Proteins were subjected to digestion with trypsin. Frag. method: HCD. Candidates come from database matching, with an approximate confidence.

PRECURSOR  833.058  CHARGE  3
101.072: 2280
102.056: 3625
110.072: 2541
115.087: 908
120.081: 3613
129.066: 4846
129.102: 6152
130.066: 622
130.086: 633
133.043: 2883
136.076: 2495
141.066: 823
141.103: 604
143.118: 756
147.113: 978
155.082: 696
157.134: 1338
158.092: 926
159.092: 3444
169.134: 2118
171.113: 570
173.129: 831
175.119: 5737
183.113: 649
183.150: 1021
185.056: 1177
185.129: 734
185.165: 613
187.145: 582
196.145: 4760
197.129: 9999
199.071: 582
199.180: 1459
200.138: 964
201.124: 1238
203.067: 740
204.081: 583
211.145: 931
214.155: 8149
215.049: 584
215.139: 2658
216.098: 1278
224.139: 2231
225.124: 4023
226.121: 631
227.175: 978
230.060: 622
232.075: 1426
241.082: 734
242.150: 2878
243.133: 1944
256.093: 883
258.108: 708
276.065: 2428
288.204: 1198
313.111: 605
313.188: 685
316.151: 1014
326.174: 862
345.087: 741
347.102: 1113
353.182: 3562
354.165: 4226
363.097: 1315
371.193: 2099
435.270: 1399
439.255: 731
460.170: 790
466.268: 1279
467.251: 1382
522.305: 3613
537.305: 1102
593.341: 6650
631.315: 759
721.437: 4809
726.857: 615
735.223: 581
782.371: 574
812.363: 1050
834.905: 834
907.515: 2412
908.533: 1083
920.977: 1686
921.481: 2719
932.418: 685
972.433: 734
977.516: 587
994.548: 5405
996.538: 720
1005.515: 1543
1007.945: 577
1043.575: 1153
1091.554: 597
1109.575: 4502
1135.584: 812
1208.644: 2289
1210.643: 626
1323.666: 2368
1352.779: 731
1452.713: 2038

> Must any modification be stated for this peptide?
Yes. To report: carbamidomethylation on C6.

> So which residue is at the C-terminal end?
R, arginine.

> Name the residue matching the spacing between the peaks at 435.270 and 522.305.
It works out to 87.035, which fits serine (S) (residue mass 87.032).

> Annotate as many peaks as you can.
175.12,y_1 +R
288.20,y_2 +L
435.27,y_3 +F
522.31,y_4 +S
593.34,y_5 +A
721.44,y_6 +K
907.52,y_7 +W
994.55,y_8 +S
1109.58,y_9 +D
1208.64,y_10 +V
1323.67,y_11 +D
1452.71,y_12 +E
726.86,y_12++
242.15,b_2 +QI
371.19,b_3 +E
158.09,y_1-NH3
977.52,y_8-NH3
782.37,y_13-NH3++
224.14,b_2-H2O
225.12,b_2-NH3
353.18,b_3-H2O
354.17,b_3-NH3
466.27,b_4-H2O
467.25,b_4-NH3
537.31,b_5-H2O
812.36,b_7-H2O
101.07,a_1
214.16,a_2
157.13,int LA-CO
185.06,int DS-H2O
185.13,int LA
200.14,int KA
203.07,int DS
204.08,int AC[Carbamidomethyl]-CO
215.14,int IE-CO
216.10,int SQ
232.08,int AC[Carbamidomethyl]
243.13,int IE
258.11,int QE
276.07,int C[Carbamidomethyl]D
345.09,int C[Carbamidomethyl]DS-H2O
347.10,int AC[Carbamidomethyl]D
363.10,int C[Carbamidomethyl]DS
460.17,int DSQE
102.06,imm. E
120.08,imm. F
133.04,imm. C(cam)
159.09,imm. W

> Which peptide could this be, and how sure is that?
QIELAC[Carbamidomethyl]DSQEDVDSWKASFLR
Assignment confidence: 0.99
Other possibilities: -

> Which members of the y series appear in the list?
y1, y2, y3, y4, y5, y6, y7, y8, y9, y10, y11 and y12.

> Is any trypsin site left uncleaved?
1 altogether: after K16.

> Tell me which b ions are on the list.
b2 and b3.

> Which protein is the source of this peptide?
Dynamin-2 (DNM2, P50570), residues 602 to 622.